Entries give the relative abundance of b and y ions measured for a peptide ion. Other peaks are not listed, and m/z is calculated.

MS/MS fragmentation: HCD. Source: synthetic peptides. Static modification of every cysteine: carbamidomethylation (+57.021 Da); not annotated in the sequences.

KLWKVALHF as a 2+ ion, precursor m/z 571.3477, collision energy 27
1. 166.09[600] y1
2. 242.19[110] b2
3. 303.15[380] y2
4. 416.23[50] y3
5. 428.27[80] b3
6. 450.76[100] y7++
7. 487.27[120] y4
8. 488.81[1000] b8++
9. 507.30[130] y8++
10. 556.36[60] b4
11. 586.33[220] y5
12. 655.43[80] b5
13. 714.43[210] y6
14. 726.47[50] b6
15. 839.55[200] b7
16. 900.51[600] y7
17. 1013.59[260] y8

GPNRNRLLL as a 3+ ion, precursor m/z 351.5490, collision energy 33
1. 132.10[250] y1
2. 155.08[40] b2
3. 245.19[40] y2
4. 348.19[1000] b6++
5. 392.76[20] y6++
6. 404.73[220] b7++
7. 425.23[10] b4
8. 449.78[470] y7++
9. 461.27[60] b8++
10. 498.31[140] y8++
11. 514.37[10] y4
12. 539.27[40] b5
13. 628.41[30] y5
14. 808.45[10] b7

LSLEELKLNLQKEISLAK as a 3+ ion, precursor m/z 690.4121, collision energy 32
1. 147.11[320] y1
2. 201.12[810] b2
3. 218.15[330] y2
4. 314.21[60] b3
5. 331.23[110] y3
6. 394.75[80] y7++
7. 418.27[300] y4
8. 443.25[100] b4
9. 458.78[20] y8++
10. 515.32[50] y9++
11. 531.35[190] y5
12. 572.29[100] b5
13. 577.34[20] b10++
14. 628.88[190] y11++
15. 641.37[30] b11++
16. 660.39[330] y6
17. 692.93[460] y12++
18. 705.42[30] b12++
19. 749.47[490] y13++
20. 769.94[90] b13++
21. 788.49[400] y7
22. 813.47[130] b7
23. 813.99[670] y14++
24. 826.49[50] b14++
25. 870.00[350] b15++
26. 878.51[1000] y15++
27. 916.55[190] y8
28. 926.56[190] b8
29. 935.06[630] y16++
30. 962.06[40] b17++
31. 978.57[650] y17++
32. 1029.63[100] y9
33. 1040.60[120] b9
34. 1143.67[200] y10
35. 1153.68[30] b10
36. 1256.76[200] y11
37. 1281.74[40] b11
38. 1384.85[60] y12
39. 1409.84[20] b12
40. 1538.88[30] b13

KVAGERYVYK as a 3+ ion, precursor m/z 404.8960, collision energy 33
1. 147.11[895] y1
2. 228.17[79] b2
3. 310.18[737] y2
4. 321.19[53] b6++
5. 402.72[79] b7++
6. 409.24[79] y3
7. 452.26[79] b8++
8. 457.74[184] y7++
9. 493.26[1000] y8++
10. 542.79[737] y9++
11. 572.31[53] y4
12. 728.41[105] y5
13. 903.50[53] b8
14. 914.47[684] y7
15. 985.51[816] y8

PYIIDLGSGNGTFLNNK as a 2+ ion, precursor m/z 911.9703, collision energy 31
1. 147.11[30] y1
2. 261.12[1000] b2
3. 261.16[90] y2
4. 374.21[650] b3
5. 375.20[250] y3
6. 487.29[100] b4
7. 488.28[150] y4
8. 602.32[320] b5
9. 635.35[110] y5
10. 715.40[50] b6
11. 736.40[30] y6
12. 772.42[20] b7
13. 793.42[80] y7
14. 859.46[10] b8
15. 907.46[50] y8
16. 964.48[120] y9
17. 1030.52[10] b10
18. 1051.52[130] y10
19. 1108.54[450] y11
20. 1188.59[10] b12
21. 1221.62[170] y12
22. 1336.65[260] y13
23. 1449.73[170] y14
24. 1562.82[60] y15

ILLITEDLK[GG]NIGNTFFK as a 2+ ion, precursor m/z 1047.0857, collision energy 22
1. 227.18[120] b2
2. 294.18[240] y2
3. 340.26[420] b3
4. 441.25[200] y3
5. 453.34[230] b4
6. 542.30[260] y4
7. 554.39[90] b5
8. 656.34[230] y5
9. 713.36[1000] y6
10. 798.46[350] b7
11. 820.92[200] y13++
12. 826.45[230] y7
13. 877.46[340] y14++
14. 934.00[670] y15++
15. 940.49[620] y8
16. 974.03[100] b16++
17. 990.54[470] y16++
18. 1153.68[330] b9
19. 1267.73[200] b10
20. 1295.71[160] y10
21. 1380.81[480] b11
22. 1410.74[310] y11
23. 1437.83[140] b12
24. 1539.78[190] y12
25. 1640.83[260] y13

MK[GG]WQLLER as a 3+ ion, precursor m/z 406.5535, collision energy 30
1. 175.12[320] y1
2. 209.13[50] y3++
3. 265.67[20] y4++
4. 280.64[30] b3++
5. 304.16[430] y2
6. 344.67[20] b4++
7. 374.19[160] b2
8. 417.25[1000] y3
9. 530.33[640] y4
10. 543.81[10] y7++
11. 560.26[110] b3
12. 658.39[130] y5
13. 688.32[90] b4
14. 801.41[20] b5
15. 844.47[110] y6

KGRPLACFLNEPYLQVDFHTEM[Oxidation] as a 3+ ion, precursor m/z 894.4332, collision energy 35
1. 166.05[739] y1
2. 267.10[14] y4++
3. 295.10[116] y2
4. 312.20[58] b6++
5. 342.22[449] b3
6. 392.22[522] b7++
7. 396.14[290] y3
8. 465.75[1000] b8++
9. 522.29[652] b9++
10. 533.20[812] y4
11. 552.36[203] b5
12. 579.32[812] b10++
13. 623.40[319] b6
14. 643.84[826] b11++
15. 680.27[609] y5
16. 698.32[261] y11++
17. 773.90[203] b13++
18. 783.43[130] b7
19. 795.30[464] y6
20. 894.47[507] b15++
21. 930.50[449] b8
22. 1001.51[101] b17++
23. 1022.42[261] y8
24. 1043.58[406] b9
25. 1135.51[275] y9
26. 1157.62[333] b10
27. 1286.67[435] b11
28. 1298.57[87] y10
29. 1395.62[72] y11

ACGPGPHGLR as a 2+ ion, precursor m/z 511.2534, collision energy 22
1. 175.12[70] y1
2. 232.08[300] b2
3. 288.20[20] y2
4. 289.10[110] b3
5. 345.22[140] y3
6. 367.21[300] y7++
7. 395.72[1000] y8++
8. 443.17[30] b5
9. 475.73[340] y9++
10. 579.34[120] y5
11. 636.36[30] y6
12. 677.28[150] b7
13. 733.41[210] y7
14. 790.43[680] y8
15. 847.39[100] b9

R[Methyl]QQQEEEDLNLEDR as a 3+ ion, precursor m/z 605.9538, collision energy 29
1. 175.12[150] y1
2. 214.12[30] b3++
3. 266.64[20] y4++
4. 278.15[100] b4++
5. 290.15[190] y2
6. 299.18[250] b2
7. 323.66[20] y5++
8. 342.67[120] b5++
9. 380.20[20] y6++
10. 407.20[110] b6++
11. 419.19[360] y3
12. 427.24[430] b3
13. 471.72[30] b7++
14. 529.23[170] b8++
15. 532.27[490] y4
16. 555.30[460] b4
17. 585.77[20] b9++
18. 646.32[1000] y5
19. 684.34[510] b5
20. 699.34[80] b11++
21. 759.40[350] y6
22. 813.38[510] b6
23. 874.43[490] y7
24. 942.43[130] b7
25. 1003.47[360] y8
26. 1057.45[690] b8
27. 1132.51[170] y9
28. 1170.54[70] b9
29. 1261.55[40] y10
30. 1284.58[30] b10

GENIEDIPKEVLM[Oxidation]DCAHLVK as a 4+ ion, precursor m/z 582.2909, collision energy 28
1. 147.11[220] y1
2. 187.07[720] b2
3. 243.14[110] y6+++
4. 246.18[70] y2
5. 301.11[250] b3
6. 359.27[70] y3
7. 364.20[60] y6++
8. 368.18[30] y9+++
9. 414.20[60] b4
10. 421.71[20] y7++
11. 495.23[120] y8++
12. 496.32[70] y4
13. 519.27[310] y13+++
14. 551.77[90] y9++
15. 556.97[70] y14+++
16. 567.36[160] y5
17. 595.31[450] y15+++
18. 601.31[30] y10++
19. 638.32[370] y16+++
20. 665.83[30] y11++
21. 676.02[250] y17+++
22. 714.03[160] y18+++
23. 727.39[110] y6
24. 729.88[60] y12++
25. 778.40[1000] y13++
26. 834.94[170] y14++
27. 842.42[190] y7
28. 892.46[380] y15++
29. 956.98[700] y16++
30. 989.45[110] y8
31. 1102.54[30] y9

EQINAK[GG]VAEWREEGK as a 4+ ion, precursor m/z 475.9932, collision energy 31
1. 147.11[70] y1
2. 204.13[200] y2
3. 258.11[90] b2
4. 333.18[30] y3
5. 371.19[30] b3
6. 402.70[270] y6++
7. 449.23[80] y10+++
8. 462.22[20] y4
9. 467.22[290] y7++
10. 472.91[180] y11+++
11. 485.24[20] b4
12. 502.74[910] y8++
13. 510.93[140] y12+++
14. 548.62[60] y13+++
15. 549.28[30] b9++
16. 552.28[1000] y9++
17. 556.27[30] b5
18. 566.61[20] b13+++
19. 618.32[40] y5
20. 673.35[170] y10++
21. 708.87[170] y11++
22. 765.89[90] y12++
23. 804.40[110] y6
24. 933.44[70] y7
25. 1004.48[80] y8
26. 1103.55[30] y9

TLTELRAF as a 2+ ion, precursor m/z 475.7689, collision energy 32
1. 166.09[20] y1
2. 215.14[160] b2
3. 237.12[10] y2
4. 316.19[10] b3
5. 393.22[40] y3
6. 506.31[300] y4
7. 635.35[200] y5
8. 736.40[1000] y6
9. 849.48[40] y7